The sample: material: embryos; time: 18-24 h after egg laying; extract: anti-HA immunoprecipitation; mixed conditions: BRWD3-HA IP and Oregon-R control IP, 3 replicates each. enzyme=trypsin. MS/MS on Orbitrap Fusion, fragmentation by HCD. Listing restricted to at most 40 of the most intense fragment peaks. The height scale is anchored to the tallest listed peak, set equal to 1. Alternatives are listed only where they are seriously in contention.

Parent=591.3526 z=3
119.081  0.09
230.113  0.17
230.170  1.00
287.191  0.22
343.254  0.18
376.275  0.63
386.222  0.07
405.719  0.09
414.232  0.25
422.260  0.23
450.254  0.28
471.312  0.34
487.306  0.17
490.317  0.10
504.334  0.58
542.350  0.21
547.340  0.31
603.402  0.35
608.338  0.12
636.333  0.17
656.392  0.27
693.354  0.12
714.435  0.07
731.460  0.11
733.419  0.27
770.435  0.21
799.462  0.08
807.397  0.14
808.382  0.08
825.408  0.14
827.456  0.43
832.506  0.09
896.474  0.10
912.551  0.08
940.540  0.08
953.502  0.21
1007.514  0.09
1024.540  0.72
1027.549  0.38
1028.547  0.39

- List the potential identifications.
  1) (+229.16)-LQANNGLTQVQK(+229.16) [0.99]

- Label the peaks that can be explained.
  230.170 whole tag; 343.254 b1; 376.275 y1; 471.312 b2; 487.306 y2-NH3; 504.334 y2; 542.350 b3; 603.402 y3; 656.392 b4; 714.435 y4-NH3; 731.460 y4; 770.435 b5; 799.462 a6; 827.456 b6; 832.506 y5; 912.551 a7; 940.540 b7

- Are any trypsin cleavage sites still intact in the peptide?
  Zero.

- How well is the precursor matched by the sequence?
  Theoretical m/z 591.3525; mass error +0.1 ppm.